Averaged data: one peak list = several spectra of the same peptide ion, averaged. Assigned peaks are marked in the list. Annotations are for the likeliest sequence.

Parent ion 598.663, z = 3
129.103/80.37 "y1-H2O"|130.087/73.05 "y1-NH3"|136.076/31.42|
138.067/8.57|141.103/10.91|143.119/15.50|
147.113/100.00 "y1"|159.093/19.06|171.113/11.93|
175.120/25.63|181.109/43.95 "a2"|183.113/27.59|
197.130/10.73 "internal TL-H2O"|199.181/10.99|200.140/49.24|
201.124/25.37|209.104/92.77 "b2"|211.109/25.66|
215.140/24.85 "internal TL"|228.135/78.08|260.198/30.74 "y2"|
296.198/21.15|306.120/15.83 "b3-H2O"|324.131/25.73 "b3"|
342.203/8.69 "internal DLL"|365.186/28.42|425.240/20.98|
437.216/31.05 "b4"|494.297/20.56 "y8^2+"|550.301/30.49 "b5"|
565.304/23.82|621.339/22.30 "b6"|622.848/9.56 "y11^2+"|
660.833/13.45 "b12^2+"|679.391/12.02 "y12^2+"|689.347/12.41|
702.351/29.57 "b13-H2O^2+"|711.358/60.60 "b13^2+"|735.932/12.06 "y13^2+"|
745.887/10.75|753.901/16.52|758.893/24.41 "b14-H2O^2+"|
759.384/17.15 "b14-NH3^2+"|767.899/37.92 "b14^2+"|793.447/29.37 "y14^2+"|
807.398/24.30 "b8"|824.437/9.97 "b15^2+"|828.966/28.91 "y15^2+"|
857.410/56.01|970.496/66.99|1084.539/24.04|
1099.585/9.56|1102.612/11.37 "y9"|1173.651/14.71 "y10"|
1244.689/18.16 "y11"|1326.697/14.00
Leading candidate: HADLLAADIDRETLIK (prob. 99%)
Mods: none | Molecular formula: C78H132N22O26 | Theoretical neutral mass: 1792.9683 Da | Share of listed intensity explained: 60% | Bond coverage: 12 of 15 | Protein: Nitrite reductase (NADH) large subunit (nirB, P08201) | Location: 716-731 | Taxon: Escherichia coli

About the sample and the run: The sample was sourced from Escherichia coli. Fragmentation mode: HCD.